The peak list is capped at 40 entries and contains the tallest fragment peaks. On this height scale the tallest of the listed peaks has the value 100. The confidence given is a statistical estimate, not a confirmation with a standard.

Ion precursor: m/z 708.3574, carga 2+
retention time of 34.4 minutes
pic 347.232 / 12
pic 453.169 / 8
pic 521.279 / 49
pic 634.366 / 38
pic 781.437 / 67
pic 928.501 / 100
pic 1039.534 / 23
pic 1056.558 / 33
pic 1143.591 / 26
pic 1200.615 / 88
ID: TNGSQFFIC[Carbamidomethyl]TIK - very high, 99%
Molecular formula: C63H98N16O19S | Monoisotopic mass: 1414.6915 Da | Explained intensity: 95% | Protein's organism: Arabidopsis thaliana | Residues the ladder does not order: T1-N2, C9-K12
Peaks accounted for: 521.279 -> y4+, 634.366 -> y5+, 781.437 -> y6+, 928.501 -> y7+, 1039.534 -> y8-NH3+, 1056.558 -> y8+, 1143.591 -> y9+, 1200.615 -> y10+

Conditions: This sample is of Arabidopsis thaliana origin. Proteolysis was carried out with trypsin. Instrument: Q Exactive.